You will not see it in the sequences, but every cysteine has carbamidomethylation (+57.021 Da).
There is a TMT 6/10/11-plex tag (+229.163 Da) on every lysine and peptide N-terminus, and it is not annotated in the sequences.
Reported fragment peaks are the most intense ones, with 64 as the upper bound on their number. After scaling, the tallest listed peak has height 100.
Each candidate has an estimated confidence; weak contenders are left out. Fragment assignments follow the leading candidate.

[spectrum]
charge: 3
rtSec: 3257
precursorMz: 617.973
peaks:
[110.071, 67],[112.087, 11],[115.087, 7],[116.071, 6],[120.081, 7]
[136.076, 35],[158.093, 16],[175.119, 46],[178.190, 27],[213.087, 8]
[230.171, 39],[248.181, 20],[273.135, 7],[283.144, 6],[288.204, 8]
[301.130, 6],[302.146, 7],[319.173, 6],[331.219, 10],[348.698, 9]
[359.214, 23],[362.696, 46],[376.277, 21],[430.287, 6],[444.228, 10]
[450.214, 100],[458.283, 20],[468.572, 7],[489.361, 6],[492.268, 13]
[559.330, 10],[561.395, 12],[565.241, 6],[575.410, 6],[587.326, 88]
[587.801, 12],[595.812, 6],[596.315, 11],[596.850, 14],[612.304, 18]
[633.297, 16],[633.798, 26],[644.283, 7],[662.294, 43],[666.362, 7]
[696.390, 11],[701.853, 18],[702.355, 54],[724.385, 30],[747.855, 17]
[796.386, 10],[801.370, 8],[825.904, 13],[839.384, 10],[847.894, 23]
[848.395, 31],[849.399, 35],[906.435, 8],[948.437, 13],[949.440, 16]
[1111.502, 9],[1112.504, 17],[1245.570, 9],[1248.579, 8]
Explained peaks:
175.12: y1 +R
319.17: y3 +GS
450.21: y4 +M
565.24: y5 +D
662.29: y6 +P
633.30: y10++
359.21: b1 +E
458.28: b2 +V
587.33: b3 +E
724.39: b4 +H
362.70: b4++
444.23: b5++ +Y
595.81: b7++ +FR
701.85: b9++ +PD
158.09: y1-NH3
302.15: y3-NH3
644.28: y6-H2O
801.37: y7-NH3
948.44: y8-NH3
1111.50: y9-NH3
331.22: a1
430.29: a2
559.33: a3
696.39: a4
213.09: PD internal
273.14: HY-CO internal
301.13: HY internal
110.07: imm. H
112.09: imm. R-NH3
120.08: imm. F
136.08: imm. Y
230.17: whole tag
949.44: y8-NH3 isotope
Proposed peptides:
1. EVEHYFRPDMGSR, 0.99
Modified residues: only the fixed ones | Formula: C78[13C]4H123N22[15N]O24S | Theoretical neutral mass: 1850.8937 Da | Explained intensity: 61% | Neutral mass: 1850.897 Da | Residues the ladder does not order: F6-R7, G11-S12

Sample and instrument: Taxonomy: Homo sapiens. The protein sample was treated with trypsin for digestion. Mass spectrometer Q Exactive, fragmentation HCD.